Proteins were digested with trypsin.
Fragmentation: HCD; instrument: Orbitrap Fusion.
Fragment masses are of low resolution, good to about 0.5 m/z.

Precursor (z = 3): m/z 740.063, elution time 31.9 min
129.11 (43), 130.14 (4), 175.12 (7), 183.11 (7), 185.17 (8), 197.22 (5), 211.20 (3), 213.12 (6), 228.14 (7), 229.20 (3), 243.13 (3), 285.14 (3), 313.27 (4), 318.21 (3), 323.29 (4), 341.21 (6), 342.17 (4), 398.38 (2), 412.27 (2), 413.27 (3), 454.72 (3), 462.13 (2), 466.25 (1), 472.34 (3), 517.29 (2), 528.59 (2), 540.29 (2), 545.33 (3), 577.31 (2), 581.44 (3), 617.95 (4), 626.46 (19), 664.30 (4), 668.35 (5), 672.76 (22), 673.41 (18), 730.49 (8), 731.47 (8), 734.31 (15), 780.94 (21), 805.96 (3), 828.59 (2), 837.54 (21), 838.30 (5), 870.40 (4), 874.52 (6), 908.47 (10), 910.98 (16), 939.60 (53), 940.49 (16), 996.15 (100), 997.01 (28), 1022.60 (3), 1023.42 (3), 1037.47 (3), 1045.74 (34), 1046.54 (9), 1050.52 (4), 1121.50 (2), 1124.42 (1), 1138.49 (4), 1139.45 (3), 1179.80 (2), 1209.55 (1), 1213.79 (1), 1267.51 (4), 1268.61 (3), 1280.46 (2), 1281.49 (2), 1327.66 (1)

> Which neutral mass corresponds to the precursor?
2217.167 Da, where the mass equals 3 times (m/z − 1.00728).

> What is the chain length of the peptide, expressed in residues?
Peptide length = 21 residues.

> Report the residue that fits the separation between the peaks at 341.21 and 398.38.
The gap amounts to 57.17; the matching residue is glycine (G) at residue mass 57.02.

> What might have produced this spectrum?
KVLGFITDAGGRTSHTSIMAR
Assignment confidence: 99%

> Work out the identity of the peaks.
y19²⁺ = 996.15 | y18²⁺ = 939.60 | y20²⁺ = 1045.74 | y13²⁺ = 672.76 | y16²⁺ = 837.54 | y15²⁺ = 780.94 | y17²⁺ = 910.98 | prec-H2O³⁺ = 734.31 | a7 = 731.47 | y14²⁺ = 730.49 | y1 = 175.12 | b3 = 341.21 | b8 = 874.52 | b3-H2O = 323.29 | a3 = 313.27 | b5 = 545.33 | y4-H2O = 472.34 | b2-NH3 = 211.20 | b20²⁺ = 1022.60 | y5 = 577.31 | b4 = 398.38